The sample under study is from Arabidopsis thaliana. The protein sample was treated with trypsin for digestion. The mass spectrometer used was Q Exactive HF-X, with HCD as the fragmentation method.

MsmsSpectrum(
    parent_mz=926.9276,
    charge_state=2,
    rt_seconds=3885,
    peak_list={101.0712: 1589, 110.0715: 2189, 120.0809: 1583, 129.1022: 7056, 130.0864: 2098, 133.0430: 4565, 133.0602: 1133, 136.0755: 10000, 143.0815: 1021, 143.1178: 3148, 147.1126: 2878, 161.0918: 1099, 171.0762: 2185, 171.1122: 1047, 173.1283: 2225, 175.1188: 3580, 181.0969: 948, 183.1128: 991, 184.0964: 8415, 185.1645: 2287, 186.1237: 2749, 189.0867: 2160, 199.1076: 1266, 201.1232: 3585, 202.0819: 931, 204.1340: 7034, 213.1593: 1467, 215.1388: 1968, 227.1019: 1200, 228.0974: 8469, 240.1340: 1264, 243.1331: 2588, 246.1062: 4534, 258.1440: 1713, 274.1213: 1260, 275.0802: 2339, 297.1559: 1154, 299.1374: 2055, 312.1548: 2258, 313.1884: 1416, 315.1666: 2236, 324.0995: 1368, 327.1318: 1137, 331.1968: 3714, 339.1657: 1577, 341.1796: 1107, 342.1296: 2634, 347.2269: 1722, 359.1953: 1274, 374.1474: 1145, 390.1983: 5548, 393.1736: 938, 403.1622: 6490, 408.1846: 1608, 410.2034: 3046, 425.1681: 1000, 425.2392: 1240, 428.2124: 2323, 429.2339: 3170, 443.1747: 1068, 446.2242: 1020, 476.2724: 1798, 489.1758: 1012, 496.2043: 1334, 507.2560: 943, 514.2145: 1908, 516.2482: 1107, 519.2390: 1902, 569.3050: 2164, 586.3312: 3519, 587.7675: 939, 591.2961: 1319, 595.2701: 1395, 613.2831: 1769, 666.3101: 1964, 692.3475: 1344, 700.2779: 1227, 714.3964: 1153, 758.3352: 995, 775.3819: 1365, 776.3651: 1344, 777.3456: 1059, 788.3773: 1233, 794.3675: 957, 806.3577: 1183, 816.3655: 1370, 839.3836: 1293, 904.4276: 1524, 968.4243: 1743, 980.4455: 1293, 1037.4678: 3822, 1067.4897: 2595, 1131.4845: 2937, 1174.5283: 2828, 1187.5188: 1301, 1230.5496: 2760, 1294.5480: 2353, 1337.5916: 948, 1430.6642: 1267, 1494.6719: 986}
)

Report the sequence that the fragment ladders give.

Neutral precursor mass: 1851.841 Da, from m/z 926.9276 at charge 2+.

In the y series, reading runs from the C-terminus and begins at water plus a proton (19.018):
y1 147.1126: +128.0948 = K
y2 204.1340: +57.0214 = G
y(n) 390.1983: +186.0643 = a gap that fits W, or A + D, or E + G (order open)
y(n) 519.2390: +129.0407 = E
y(n) 666.3101: +147.0711 = F
y(n) 794.3675: +128.0574 = Q
y(n) 980.4455: +186.0780 = W
y(n) 1037.4678: +57.0223 = G
y(n) 1174.5283: +137.0605 = H
y(n) 1337.5916: +163.0633 = Y
Spacing between the final y ion and MH+: 515.26 = a stretch that the mass alone does not identify

For the b series, read from the N-terminus and start from a proton (1.007):
b2 243.1331: +242.1258 = a gap that fits E + L/I, or K + N (order open)
b3 403.1622: +160.0291 = C(+57.02)
b4 516.2482: +113.0860 = L/I
b6 816.3655: +300.1173 = a gap that fits H + Y, or N + W (order open)
b(n) 1187.5188: +371.1533 = a stretch that the mass alone does not identify

What the steps support is <242.1258>C(+57.02)LYHGWQFE<186.0643>GK; they leave the rest open. I and L are not distinguished.

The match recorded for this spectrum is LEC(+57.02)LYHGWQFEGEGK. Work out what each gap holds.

242.1258 = LE (calculated 242.127)
186.0643 = GE (calculated 186.064)
Peptide mass: 1851.825 Da (calculated).

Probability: 90%
Fragment ions: imm. Q (101.0712); imm. H (110.0715); imm. F (120.0809); y1-H2O+ (129.1022); y1-NH3+ (130.0864); imm. C(cam) (133.0430); imm. Y (136.0755); y1+ (147.1126); y2-H2O+ (186.1237); y2+ (204.1340); a2+ (215.1388); b2+ (243.1331); y3-H2O+ (315.1666); y4+ (390.1983); b3+ (403.1622); b4+ (516.2482); y5+ (519.2390); y10++ (587.7675); y6+ (666.3101); y7-NH3+ (777.3456); a6+ (788.3773); y7+ (794.3675); b6+ (816.3655); y8+ (980.4455); y9+ (1037.4678); y10+ (1174.5283); b9+ (1187.5188); y11+ (1337.5916)